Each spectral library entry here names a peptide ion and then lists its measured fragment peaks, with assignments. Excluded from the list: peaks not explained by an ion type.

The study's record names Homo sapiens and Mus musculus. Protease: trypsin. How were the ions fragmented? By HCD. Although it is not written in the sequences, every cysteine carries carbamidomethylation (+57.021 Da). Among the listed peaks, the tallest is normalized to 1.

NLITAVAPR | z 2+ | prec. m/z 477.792
    175.119,0.37 y1
    200.140,1.00 a2
    228.134,0.50 b2
    255.144,0.17 y2-NH3
    272.173,0.07 y2
    326.180,0.08 y3-NH3
    341.219,0.17 b3
    343.205,0.09 y3
    442.277,0.12 y4
    513.317,0.27 y5
    614.362,0.80 y6
    727.455,0.44 y7
Reliability: firm, 99%

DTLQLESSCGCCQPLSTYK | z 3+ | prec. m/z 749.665
    101.071,0.20 imm Q
    102.056,0.11 imm E
    129.102,0.39 y1-H2O
    130.087,0.17 y1-NH3
    133.043,0.43 imm C(cam)
    136.076,0.68 imm Y
    147.113,0.36 y1
    183.149,0.15 int(PL-CO)
    189.088,0.15 a2
    197.129,0.09 int(TL-H2O)
    199.071,0.15 b2-H2O
    201.123,0.15 int(LS)
    211.144,0.09 int(PL)
    215.140,0.12 int(TL)
    217.082,0.27 b2
    242.150,0.33 int(LQ)
    289.096,0.16 int(CQ)
    298.177,0.10 int(PLS)
    310.177,0.16 y2
    312.155,0.34 b3-H2O
    330.166,0.14 b3
    354.700,0.11 y6++
    371.193,0.09 int(QLE)
    411.224,0.18 y3
    458.225,0.24 b4
    498.258,0.37 y4
    571.307,0.13 b5
    700.348,0.11 b6
    708.395,1.00 y6
    819.427,0.17 y7-NH3
    979.448,0.09 y8-NH3
    996.487,0.27 y8
    1213.538,0.16 y10
Reliability: firm, 99%